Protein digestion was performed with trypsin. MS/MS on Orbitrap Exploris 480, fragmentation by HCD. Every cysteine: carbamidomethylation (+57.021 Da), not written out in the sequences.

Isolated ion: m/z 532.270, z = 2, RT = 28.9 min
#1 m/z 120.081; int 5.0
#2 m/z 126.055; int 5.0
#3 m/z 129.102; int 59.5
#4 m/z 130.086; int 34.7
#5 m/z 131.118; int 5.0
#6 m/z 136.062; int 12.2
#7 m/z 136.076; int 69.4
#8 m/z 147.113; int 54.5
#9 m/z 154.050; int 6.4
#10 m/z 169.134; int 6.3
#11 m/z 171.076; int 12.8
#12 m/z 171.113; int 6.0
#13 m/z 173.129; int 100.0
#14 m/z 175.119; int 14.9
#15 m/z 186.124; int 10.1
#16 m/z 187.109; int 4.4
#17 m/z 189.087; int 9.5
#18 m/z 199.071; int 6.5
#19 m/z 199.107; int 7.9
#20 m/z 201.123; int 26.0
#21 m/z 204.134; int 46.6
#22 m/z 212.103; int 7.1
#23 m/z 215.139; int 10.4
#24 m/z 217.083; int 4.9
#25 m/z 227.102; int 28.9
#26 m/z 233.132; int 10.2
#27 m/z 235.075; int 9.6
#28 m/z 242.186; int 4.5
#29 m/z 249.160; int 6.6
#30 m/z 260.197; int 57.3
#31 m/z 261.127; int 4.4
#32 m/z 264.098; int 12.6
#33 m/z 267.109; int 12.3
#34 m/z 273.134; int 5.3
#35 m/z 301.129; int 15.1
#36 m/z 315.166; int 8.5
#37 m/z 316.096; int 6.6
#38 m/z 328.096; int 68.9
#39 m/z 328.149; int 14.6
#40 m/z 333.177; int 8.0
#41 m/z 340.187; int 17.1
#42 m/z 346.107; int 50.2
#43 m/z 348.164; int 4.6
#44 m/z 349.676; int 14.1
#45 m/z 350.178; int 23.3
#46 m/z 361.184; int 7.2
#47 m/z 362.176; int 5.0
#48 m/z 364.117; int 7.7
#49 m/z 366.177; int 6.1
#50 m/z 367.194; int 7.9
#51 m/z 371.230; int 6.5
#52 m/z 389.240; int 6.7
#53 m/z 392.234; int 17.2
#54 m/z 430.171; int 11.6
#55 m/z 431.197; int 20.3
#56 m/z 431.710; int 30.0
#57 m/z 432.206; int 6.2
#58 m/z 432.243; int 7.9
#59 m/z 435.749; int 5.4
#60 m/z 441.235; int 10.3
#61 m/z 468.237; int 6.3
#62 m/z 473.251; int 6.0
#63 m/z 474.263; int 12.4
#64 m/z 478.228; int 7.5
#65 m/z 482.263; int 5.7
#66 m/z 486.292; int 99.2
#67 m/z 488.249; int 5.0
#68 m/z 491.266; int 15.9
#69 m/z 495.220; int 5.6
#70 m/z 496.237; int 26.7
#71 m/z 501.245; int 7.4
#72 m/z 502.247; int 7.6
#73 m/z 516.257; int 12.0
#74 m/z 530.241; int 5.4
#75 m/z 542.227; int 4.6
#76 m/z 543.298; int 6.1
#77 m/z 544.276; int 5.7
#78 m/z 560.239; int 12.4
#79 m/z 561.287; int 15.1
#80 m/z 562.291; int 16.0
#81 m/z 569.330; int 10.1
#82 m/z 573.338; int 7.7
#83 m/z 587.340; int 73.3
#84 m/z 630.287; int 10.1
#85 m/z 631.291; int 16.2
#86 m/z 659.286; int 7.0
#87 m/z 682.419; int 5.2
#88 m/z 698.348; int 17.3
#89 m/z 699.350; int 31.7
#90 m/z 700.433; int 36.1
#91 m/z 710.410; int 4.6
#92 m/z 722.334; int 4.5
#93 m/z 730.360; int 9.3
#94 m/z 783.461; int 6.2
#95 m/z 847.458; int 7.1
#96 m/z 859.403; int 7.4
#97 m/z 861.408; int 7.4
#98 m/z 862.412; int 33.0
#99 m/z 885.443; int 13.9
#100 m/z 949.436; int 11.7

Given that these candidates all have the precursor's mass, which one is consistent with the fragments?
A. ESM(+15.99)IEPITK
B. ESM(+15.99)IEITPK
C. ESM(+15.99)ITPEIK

Candidate C. Matched b and y ions: 6 for A, 6 for B and 8 for C.

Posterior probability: 99%
Annotation: y1 at 147.113, y2 at 260.197, y3 at 389.240, y4 at 486.292, y5 at 587.340, y7 at 847.458, b2 at 217.083, b3 at 364.117, y1-H2O at 129.102, y1-NH3 at 130.086, y2-H2O at 242.186, y3-H2O at 371.230, y5-H2O at 569.330, y6-H2O at 682.419, y7-CH4SO at 783.461, b2-H2O at 199.071, b3-H2O at 346.107, b5-H2O at 560.239, a2 at 189.087, internal-TPE at 328.149, internal-PEI at 340.187, internal-M(+15.99)IT at 362.176, internal-ITPE at 441.235
Probable second peptide in the scan: IGGDM(+15.99)VLGER (2+, m/z 531.77): b2 at 171.113, y1 at 175.119, y3 at 361.184, y4 at 474.263, y5 at 573.338, y9 at 949.436